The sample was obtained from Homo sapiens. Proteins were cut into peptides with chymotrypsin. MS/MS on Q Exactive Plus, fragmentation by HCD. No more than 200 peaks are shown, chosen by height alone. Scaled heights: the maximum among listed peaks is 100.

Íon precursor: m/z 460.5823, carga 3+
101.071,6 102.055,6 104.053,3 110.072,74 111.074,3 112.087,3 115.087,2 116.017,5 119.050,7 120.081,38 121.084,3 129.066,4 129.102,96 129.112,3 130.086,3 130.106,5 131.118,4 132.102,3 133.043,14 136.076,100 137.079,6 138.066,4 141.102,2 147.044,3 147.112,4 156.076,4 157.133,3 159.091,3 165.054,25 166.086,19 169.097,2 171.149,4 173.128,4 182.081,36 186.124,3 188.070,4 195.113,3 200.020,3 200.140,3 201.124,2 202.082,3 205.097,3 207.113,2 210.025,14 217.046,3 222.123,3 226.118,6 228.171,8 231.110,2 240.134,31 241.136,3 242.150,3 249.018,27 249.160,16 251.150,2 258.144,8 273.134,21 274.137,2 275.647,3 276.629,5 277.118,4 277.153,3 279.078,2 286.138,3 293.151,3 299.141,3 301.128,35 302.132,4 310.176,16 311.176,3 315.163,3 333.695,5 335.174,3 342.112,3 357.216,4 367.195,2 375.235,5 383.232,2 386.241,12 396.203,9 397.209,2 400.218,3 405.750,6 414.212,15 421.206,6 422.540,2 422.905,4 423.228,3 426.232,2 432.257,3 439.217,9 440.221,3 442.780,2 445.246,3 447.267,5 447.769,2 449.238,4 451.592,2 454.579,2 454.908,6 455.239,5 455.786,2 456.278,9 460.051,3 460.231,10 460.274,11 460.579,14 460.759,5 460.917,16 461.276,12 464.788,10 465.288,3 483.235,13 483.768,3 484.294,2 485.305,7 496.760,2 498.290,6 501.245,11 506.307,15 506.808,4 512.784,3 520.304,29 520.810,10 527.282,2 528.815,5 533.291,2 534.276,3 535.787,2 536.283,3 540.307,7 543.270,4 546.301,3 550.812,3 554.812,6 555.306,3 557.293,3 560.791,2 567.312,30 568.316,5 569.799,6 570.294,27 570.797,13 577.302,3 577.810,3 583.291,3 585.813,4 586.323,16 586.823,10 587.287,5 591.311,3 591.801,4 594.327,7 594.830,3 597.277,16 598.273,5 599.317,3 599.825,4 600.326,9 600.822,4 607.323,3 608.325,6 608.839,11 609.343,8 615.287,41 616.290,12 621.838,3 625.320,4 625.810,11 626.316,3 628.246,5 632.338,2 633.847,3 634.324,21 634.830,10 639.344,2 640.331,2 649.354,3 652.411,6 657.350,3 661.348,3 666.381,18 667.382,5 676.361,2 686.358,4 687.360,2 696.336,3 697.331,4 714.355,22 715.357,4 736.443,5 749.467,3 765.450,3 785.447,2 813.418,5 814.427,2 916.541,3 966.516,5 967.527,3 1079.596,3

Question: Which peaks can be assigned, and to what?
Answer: 182.081 [y1 +Y]; 310.176 [y2 +K]; 439.217 [y3 +E]; 567.312 [y4 +K]; 666.381 [y5 +V]; 333.695 [y5++]; 765.450 [y6 +V]; 383.232 [y6++]; 966.516 [y8 +SN]; 483.768 [y8++]; 540.307 [y9++ +I]; 621.838 [y10++ +Y]; 301.128 [b2 +HY]; 414.212 [b3 +I]; 501.245 [b4 +S]; 615.287 [b5 +N]; 714.355 [b6 +V]; 813.418 [b7 +V]; 535.787 [b9++ +KE]; 599.825 [b10++ +K]; 293.151 [y2-NH3]; 421.206 [y3-H2O]; 275.647 [y4-NH3++]; 649.354 [y5-NH3]; 396.203 [b3-H2O]; 483.235 [b4-H2O]; 597.277 [b5-H2O]; 299.141 [b5-H2O++]; 697.331 [b6-NH3]; 273.134 [a2]; 686.358 [a6]; 454.579 [parent-H2O+++]; 454.908 [parent-NH3+++]; 460.579 [parent+++]; 173.128 [internal IS-CO]; 201.124 [internal IS]; 202.082 [internal SN]; 228.171 [internal VK]; 240.134 [internal KE-H2O]; 249.160 [internal YI-CO]; 258.144 [internal KE]; 277.153 [internal YI]; 315.163 [internal ISN]; 386.241 [internal KEK]; 400.218 [internal SNVV]; 456.278 [internal VVKE]; 485.305 [internal VKEK]; 102.055 [immonium E]; 110.072 [immonium H]; 136.076 [immonium Y]; 111.074 [immonium H iso1]; 137.079 [immonium Y iso1]; 241.136 [internal KE-H2O iso1]; 274.137 [a2 iso1]; 302.132 [b2 iso1]; 311.176 [y2 iso1]; 397.209 [b3-H2O iso1]; 440.221 [y3 iso1]; 455.239 [parent-NH3+++ iso1]; 460.917 [parent+++ iso1]; 536.283 [b9++ iso1]; 568.316 [y4 iso1]; 616.290 [b5 iso1]; 667.382 [y5 iso1]; 687.360 [a6 iso1]; 715.357 [b6 iso1]; 814.427 [b7 iso1]; 967.527 [y8 iso1]

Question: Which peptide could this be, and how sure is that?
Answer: HYISNVVKEKY
Confidence: 0.99

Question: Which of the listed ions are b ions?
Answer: b2, b3, b4, b5, b6, b7, b9 and b10.

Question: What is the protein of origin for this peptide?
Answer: Formin-like protein 2 (FMNL2, Q96PY5), residues 865 to 875.

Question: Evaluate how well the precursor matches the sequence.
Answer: The m/z calculates to 460.5821, so the error is +0.4 ppm.